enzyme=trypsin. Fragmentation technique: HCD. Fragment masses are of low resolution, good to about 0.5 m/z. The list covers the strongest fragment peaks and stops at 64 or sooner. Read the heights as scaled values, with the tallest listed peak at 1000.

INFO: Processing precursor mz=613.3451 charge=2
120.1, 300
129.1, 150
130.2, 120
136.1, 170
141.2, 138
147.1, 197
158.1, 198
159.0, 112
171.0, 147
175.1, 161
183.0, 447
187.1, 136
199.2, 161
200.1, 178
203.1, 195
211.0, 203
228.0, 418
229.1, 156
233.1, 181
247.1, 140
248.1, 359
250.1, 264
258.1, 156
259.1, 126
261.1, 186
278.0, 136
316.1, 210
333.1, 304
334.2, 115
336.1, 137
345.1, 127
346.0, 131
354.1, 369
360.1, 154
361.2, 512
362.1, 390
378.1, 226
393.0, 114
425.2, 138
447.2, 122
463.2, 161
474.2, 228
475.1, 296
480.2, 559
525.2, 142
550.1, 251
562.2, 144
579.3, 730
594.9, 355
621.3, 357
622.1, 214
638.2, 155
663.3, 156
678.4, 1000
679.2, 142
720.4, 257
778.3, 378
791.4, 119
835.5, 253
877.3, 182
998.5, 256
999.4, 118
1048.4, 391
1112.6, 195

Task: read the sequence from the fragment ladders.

Charge 2+ and m/z 613.3451 put the neutral mass of the precursor at 1224.676 Da.

Reading from the C-terminal end, the y series starts at water plus a proton (19.018):
y1 147.1: +128.1 = K/Q
y2 248.1: +101.0 = T
y3 361.2: +113.1 = L/I
y4 474.2: +113.0 = L/I
y5 621.3: +147.1 = F
y6 720.4: +99.1 = V
y7 835.5: +115.1 = D
y8 998.5: +163.0 = Y
y9 1112.6: +114.1 = N
The gap from the last y ion to the whole peptide (MH+) is 113.1, which corresponds to L/I

The matched sequence, INYDVFILTK, has a theoretical mass of 1224.675 Da. The mass differences alone cannot distinguish L from I or K from Q.

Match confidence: almost certain, 99%
Labelled peaks: Imm-F 120.1, y1-H2O 129.1, Imm-Y 136.1, y1 147.1, a2 200.1, b2-NH3 211.0, b2 228.0, y2 248.1, y3 361.2, y4 474.2, y5 621.3, y6 720.4, y7 835.5, y8 998.5, y8 13C 999.4, y9 1112.6